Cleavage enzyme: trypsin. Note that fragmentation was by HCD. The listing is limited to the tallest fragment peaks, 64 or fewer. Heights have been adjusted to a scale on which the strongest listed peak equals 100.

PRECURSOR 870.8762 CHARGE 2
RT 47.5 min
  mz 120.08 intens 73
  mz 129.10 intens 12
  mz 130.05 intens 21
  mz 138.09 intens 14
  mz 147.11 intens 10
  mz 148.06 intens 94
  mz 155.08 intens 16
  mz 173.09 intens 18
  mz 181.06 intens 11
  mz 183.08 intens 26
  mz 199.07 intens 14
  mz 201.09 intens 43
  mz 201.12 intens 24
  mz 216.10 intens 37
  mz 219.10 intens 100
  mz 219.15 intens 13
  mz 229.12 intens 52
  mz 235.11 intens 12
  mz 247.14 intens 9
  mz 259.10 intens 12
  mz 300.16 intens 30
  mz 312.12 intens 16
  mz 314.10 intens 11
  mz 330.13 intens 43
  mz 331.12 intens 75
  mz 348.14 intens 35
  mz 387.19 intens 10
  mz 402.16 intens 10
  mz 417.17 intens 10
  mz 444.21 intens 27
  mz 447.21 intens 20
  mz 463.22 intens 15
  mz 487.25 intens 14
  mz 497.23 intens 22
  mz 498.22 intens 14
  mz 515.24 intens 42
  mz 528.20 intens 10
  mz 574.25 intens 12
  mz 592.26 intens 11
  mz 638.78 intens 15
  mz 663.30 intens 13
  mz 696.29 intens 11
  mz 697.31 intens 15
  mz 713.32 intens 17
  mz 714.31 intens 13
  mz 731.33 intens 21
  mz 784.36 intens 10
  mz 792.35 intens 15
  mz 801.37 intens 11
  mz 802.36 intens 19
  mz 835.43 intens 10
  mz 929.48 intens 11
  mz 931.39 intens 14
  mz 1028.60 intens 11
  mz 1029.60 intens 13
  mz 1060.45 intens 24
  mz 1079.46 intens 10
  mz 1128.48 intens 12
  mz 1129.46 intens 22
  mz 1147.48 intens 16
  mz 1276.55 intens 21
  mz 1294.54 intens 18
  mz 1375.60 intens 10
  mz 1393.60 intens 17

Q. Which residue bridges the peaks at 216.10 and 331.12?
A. Here the gap is 115.02, a match for aspartate (D) with its residue mass of 115.03.

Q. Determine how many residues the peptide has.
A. It contains 16 residues.

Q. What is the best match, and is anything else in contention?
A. SQDLASQ(deam)AEESFVEAE - 0.98

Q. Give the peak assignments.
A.
- 148.06: y(1) +E
- 219.10: y(2) +A
- 348.14: y(3) +E
- 447.21: y(4) +V
- 216.10: b(2) +SQ
- 331.12: b(3) +D
- 444.21: b(4) +L
- 515.24: b(5) +A
- 731.33: b(7) +SQ(deam)
- 802.36: b(8) +A
- 931.39: b(9) +E
- 1060.45: b(10) +E
- 1147.48: b(11) +S
- 1294.54: b(12) +F
- 1393.60: b(13) +V
- 130.05: y(1)-18
- 201.09: y(2)-18
- 330.13: y(3)-18
- 663.30: y(6)-18
- 792.35: y(7)-18
- 199.07: b(2)-17
- 314.10: b(3)-17
- 497.23: b(5)-18
- 498.22: b(5)-17
- 713.32: b(7)-18
- 714.31: b(7)-17
- 784.36: b(8)-18
- 1129.46: b(11)-18
- 1276.55: b(12)-18
- 1375.60: b(13)-18
- 487.25: a(5)
- 201.12: internal DL-28
- 219.15: internal FV-28
- 229.12: internal DL
- 235.11: internal SF
- 247.14: internal FV
- 300.16: internal DLA
- 463.22: internal ESFV
- 120.08: imm(F)

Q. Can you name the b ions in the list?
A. b2, b3, b4, b5, b7, b8, b9, b10, b11, b12 and b13.

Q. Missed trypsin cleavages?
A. Missed cleavages: none.